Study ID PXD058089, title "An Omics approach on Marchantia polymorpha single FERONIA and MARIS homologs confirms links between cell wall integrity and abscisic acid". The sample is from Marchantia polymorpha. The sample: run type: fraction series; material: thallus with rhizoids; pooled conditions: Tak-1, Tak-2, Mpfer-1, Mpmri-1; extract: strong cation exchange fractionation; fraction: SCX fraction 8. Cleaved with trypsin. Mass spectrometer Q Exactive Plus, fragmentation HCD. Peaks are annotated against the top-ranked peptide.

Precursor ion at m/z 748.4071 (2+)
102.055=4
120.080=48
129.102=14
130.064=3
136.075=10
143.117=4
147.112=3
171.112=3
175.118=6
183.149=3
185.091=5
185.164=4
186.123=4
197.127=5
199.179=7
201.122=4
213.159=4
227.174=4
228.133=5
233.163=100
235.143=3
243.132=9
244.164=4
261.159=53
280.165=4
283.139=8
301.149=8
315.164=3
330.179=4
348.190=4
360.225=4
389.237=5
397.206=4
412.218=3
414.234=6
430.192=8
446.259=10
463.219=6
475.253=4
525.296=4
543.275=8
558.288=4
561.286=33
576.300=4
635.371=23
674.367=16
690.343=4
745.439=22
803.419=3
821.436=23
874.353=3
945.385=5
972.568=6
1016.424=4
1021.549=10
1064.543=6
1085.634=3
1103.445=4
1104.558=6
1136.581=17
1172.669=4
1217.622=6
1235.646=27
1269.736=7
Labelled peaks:
389.237,y3
446.259,y4
561.286,y5
674.367,y6
821.436,y7
1021.549,y9
1136.581,y10
261.159,b2
360.225,b3
475.253,b4
243.132,y2-H2O
543.275,y5-H2O
803.419,y7-H2O
1217.622,y11-H2O
233.163,a2
185.164,int. IV-CO
186.123,int. GK
201.122,int. SI
213.159,int. IV
301.149,int. N(+0.98)GK
315.164,int. GKE
330.179,int. SIF-H2O
348.190,int. SIF
414.234,int. LN(+0.98)GK
430.192,int. N(+0.98)GKE
463.219,int. DSIF
102.055,Imm-E
120.080,Imm-F
Peptide matches:
* FIVDSIFLN(+0.98)GKEI (prob. 99%)
Molecular formula: C71H110N14O21
Precursor error: +1.8 ppm
Explained intensity: 64%
Cleavages seen: 8 of 12
Protein's organism: Marchantia polymorpha
Stretches of unproven order: F1-I2, S5-I6, K11-I13